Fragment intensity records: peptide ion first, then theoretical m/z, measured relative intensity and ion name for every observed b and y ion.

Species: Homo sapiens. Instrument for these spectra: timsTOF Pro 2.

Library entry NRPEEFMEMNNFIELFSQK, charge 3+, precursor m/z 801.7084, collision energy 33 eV
275.171 : 88 [y2]
362.203 : 51 [y3]
452.703 : 41 [b7^2]
497.247 : 48 [b4]
509.272 : 66 [y4]
517.224 : 88 [b8^2]
563.301 : 100 [y9^2]
622.356 : 50 [y5]
626.289 : 49 [b5]
639.766 : 92 [b10^2]
685.842 : 53 [y11^2]
696.787 : 63 [b11^2]
751.398 : 56 [y6]
773.358 : 40 [b6]
826.863 : 28 [b13^2]
864.483 : 27 [y7]
891.385 : 62 [b14^2]
904.398 : 60 [b7]
1011.551 : 28 [y8]
1033.441 : 32 [b8]
1125.594 : 19 [y9]
1164.481 : 53 [b9]
1239.637 : 21 [y10]
1278.524 : 29 [b10]
1499.720 : 63 [y12]

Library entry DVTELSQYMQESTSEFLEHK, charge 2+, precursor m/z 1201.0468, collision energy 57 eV
316.150 : 94 [b3]
445.193 : 80 [b4]
526.298 : 20 [y4]
558.277 : 60 [b5]
673.367 : 100 [y5]
889.441 : 77 [y7]
936.431 : 46 [b8]
1077.521 : 76 [y9]
1206.564 : 70 [y10]

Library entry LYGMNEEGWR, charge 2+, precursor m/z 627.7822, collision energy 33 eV
277.155 : 42 [b2]
334.176 : 65 [b3]
418.220 : 40 [y3]
547.262 : 30 [y4]
579.260 : 21 [b5]
676.305 : 33 [y5]
790.348 : 94 [y6]
921.388 : 56 [y7]
978.410 : 100 [y8]
1141.473 : 18 [y9]

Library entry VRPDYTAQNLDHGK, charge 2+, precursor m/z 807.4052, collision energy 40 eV
256.177 : 58 [b2]
341.193 : 44 [y3]
456.220 : 50 [y4]
468.257 : 100 [b4]
569.304 : 62 [y5]
631.320 : 56 [b5]
683.347 : 33 [y6]
732.367 : 40 [b6]
803.405 : 50 [b7]
811.406 : 13 [y7]
882.443 : 38 [y8]
931.463 : 41 [b8]
983.490 : 22 [y9]
1045.506 : 35 [b9]
1146.554 : 21 [y10]
1158.590 : 31 [b10]
1273.617 : 42 [b11]
1358.634 : 63 [y12]
1410.676 : 33 [b12]

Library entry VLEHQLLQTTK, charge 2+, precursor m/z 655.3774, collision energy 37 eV
248.160 : 25 [y2]
342.202 : 22 [b3]
349.208 : 21 [y3]
477.267 : 14 [y4]
479.261 : 20 [b4]
590.351 : 44 [y5]
607.320 : 52 [b5]
703.435 : 79 [y6]
720.404 : 100 [b6]
831.493 : 57 [y7]
833.488 : 32 [b7]
961.547 : 42 [b8]
968.552 : 60 [y8]
1062.594 : 19 [b9]
1097.595 : 28 [y9]
1210.679 : 10 [y10]

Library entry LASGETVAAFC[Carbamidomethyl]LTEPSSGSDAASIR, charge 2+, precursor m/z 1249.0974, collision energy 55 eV
375.235 : 7 [y3]
658.341 : 17 [b7]
729.378 : 100 [b8]
800.415 : 27 [b9]
1047.506 : 47 [y11]
1176.549 : 44 [y12]
1277.597 : 37 [y13]

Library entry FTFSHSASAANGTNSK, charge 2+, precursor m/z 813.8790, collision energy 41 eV
348.188 : 51 [y3]
483.224 : 67 [b4]
620.283 : 79 [b5]
620.300 : 100 [y6]
691.337 : 43 [y7]
707.315 : 45 [b6]
865.384 : 29 [b8]
920.443 : 53 [y10]
936.421 : 23 [b9]
1007.458 : 43 [b10]
1007.475 : 74 [y11]
1144.534 : 36 [y12]
1231.566 : 12 [y13]

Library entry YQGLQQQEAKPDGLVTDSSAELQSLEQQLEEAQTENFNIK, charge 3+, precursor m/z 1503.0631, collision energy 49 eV
374.240 : 64 [y3]
635.351 : 100 [y5]
865.441 : 61 [y7]
993.500 : 75 [y8]
1046.490 : 97 [b9]
1064.537 : 10 [y9]
1174.585 : 57 [b10]
1244.104 : 91 [b23^2]
1275.122 : 11 [y22^2]
1287.620 : 14 [b24^2]
1435.706 : 66 [y12]

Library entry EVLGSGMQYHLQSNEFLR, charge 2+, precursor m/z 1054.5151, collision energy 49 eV
435.271 : 89 [y3]
564.314 : 100 [y4]
678.357 : 58 [y5]
765.389 : 73 [y6]
893.448 : 33 [y7]
1143.591 : 87 [y9]
1343.641 : 31 [b12]

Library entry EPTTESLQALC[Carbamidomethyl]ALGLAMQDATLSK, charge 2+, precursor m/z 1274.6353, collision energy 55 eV
448.277 : 78 [y4]
519.314 : 53 [y5]
558.241 : 95 [b5]
634.341 : 78 [y6]
645.273 : 52 [b6]
758.357 : 100 [b7]
762.399 : 63 [y7]
886.415 : 35 [b8]
893.440 : 66 [y8]
957.452 : 61 [b9]
964.477 : 57 [y9]
1070.536 : 71 [b10]
1077.561 : 72 [y10]
1134.582 : 89 [y11]
1230.567 : 75 [b11]
1247.666 : 61 [y12]
1301.604 : 81 [b12]
1414.688 : 86 [b13]
1591.818 : 85 [y15]

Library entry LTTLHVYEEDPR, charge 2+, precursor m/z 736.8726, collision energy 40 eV
272.172 : 69 [y2]
566.330 : 45 [b5]
645.284 : 28 [y5]
665.398 : 100 [b6]
808.347 : 60 [y6]
828.461 : 48 [b7]
907.416 : 65 [y7]
957.504 : 19 [b8]
1044.474 : 51 [y8]
1157.559 : 67 [y9]
1201.573 : 31 [b10]

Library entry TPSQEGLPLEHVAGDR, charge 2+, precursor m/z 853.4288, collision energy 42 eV
418.204 : 65 [y4]
517.273 : 51 [y5]
543.241 : 39 [b5]
600.262 : 58 [b6]
713.346 : 64 [b7]
783.374 : 15 [y7]
896.458 : 28 [y8]
993.511 : 100 [y9]
1106.595 : 55 [y10]
1163.617 : 77 [y11]
1292.659 : 57 [y12]

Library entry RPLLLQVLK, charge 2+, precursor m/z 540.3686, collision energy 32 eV
260.197 : 19 [y2]
359.265 : 30 [y3]
367.245 : 14 [b3]
480.329 : 31 [b4]
487.324 : 20 [y4]
593.413 : 57 [b5]
713.492 : 16 [y6]
721.472 : 100 [b6]
820.540 : 61 [b7]
826.576 : 14 [y7]
923.629 : 10 [y8]
933.624 : 52 [b8]

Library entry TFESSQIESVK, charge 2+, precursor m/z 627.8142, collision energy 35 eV
378.166 : 37 [b3]
465.198 : 69 [b4]
552.230 : 43 [b5]
575.340 : 55 [y5]
703.398 : 83 [y6]
790.430 : 49 [y7]
877.463 : 100 [y8]
1006.505 : 89 [y9]